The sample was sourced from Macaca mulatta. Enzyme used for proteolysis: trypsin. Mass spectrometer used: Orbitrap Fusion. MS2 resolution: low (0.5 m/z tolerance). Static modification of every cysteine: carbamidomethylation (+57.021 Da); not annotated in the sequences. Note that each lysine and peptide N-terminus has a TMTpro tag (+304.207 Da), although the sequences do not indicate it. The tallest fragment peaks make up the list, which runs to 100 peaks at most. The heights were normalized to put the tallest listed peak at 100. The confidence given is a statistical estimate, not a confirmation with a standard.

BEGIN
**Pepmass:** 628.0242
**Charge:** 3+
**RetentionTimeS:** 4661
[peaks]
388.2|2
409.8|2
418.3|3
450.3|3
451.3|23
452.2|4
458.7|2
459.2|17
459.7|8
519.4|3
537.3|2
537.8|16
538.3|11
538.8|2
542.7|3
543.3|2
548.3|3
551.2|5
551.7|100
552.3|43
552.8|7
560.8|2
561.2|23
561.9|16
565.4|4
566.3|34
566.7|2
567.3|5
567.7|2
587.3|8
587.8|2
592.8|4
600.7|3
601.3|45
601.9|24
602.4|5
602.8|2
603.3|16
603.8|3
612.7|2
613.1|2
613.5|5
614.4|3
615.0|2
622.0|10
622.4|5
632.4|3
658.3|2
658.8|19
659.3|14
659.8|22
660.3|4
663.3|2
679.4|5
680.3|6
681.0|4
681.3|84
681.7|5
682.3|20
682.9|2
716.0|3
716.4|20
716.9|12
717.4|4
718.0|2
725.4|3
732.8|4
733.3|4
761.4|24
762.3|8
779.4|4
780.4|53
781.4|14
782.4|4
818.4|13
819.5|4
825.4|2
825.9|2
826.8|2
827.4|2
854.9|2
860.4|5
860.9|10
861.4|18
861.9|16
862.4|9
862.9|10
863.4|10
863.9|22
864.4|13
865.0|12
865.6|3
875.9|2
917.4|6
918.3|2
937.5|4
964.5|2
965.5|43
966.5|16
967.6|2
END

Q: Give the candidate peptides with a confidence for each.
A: ITIEGFHVDDK, probability 99%

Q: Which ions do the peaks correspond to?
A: 551.7 b7^2 | 681.3 y3 | 780.4 y4 | 601.3 b8^2 | 965.5 b6 | 566.3 y2 | 761.4 b4 | 451.3 y1 | 561.2 y7^2 | 716.4 b10^2 | 658.8 b9^2 | 459.2 y5^2 | 966.5 b6 isotope | 781.4 y4 isotope | 818.4 b5 | 622.0 prec-18^3 | 762.3 b4 isotope | 917.4 y5 | 819.5 b5 isotope | 452.2 y1 isotope | 519.4 b2 | 548.3 y2-18 | 418.3 b1 | 632.4 b3 | 663.3 y3-18 | 918.3 y5 isotope

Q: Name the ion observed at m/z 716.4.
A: m/z 716.4 is due to b10^2, that is, the first 10 residues (ITIEGFHVDD), charge 2+.

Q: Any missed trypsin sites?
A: Zero.